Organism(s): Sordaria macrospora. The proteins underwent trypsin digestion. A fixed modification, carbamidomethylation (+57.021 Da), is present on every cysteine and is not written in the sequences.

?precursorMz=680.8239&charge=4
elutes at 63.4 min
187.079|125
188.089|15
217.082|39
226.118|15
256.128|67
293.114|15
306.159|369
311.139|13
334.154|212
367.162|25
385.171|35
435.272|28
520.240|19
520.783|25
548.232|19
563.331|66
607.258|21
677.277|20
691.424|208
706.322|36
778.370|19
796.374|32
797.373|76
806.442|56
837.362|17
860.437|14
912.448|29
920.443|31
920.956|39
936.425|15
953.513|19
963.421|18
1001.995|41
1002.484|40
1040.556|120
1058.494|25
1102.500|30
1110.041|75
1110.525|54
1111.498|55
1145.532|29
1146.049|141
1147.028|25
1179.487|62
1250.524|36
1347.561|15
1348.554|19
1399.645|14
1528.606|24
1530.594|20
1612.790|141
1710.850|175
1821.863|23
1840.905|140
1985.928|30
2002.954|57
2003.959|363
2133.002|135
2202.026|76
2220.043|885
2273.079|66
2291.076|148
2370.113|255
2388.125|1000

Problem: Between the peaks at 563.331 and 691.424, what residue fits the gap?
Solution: The residue matching the gap of 128.093 is lysine (K), residue mass 128.095.

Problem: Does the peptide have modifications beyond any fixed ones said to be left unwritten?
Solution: Nope.

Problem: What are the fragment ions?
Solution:
* 435.27 = y3
* 563.33 = y4
* 691.42 = y5
* 806.44 = y6
* 953.51 = y7
* 1040.56 = y8
* 520.78 = y8^2
* 1710.85 = y14
* 920.44 = y15^2
* 2002.95 = y16
* 1002.00 = y16^2
* 1110.04 = y18^2
* 1145.53 = y19^2
* 796.37 = y20^3
* 334.15 = b2
* 1821.86 = y15-18
* 1985.93 = y16-17
* 2202.03 = y18-17
* 2273.08 = y19-17
* 2370.11 = y20-17
* 306.16 = a2
* 256.13 = int(PAS)
* 385.17 = int(PASE)
* 548.23 = int(PASEY)
* 677.28 = int(PASEYE)

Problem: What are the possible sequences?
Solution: FWPASEYEVGRDQDSFDKQFLR
Assignment confidence: confident

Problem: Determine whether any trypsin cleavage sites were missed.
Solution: 2 altogether: after R11 and K18.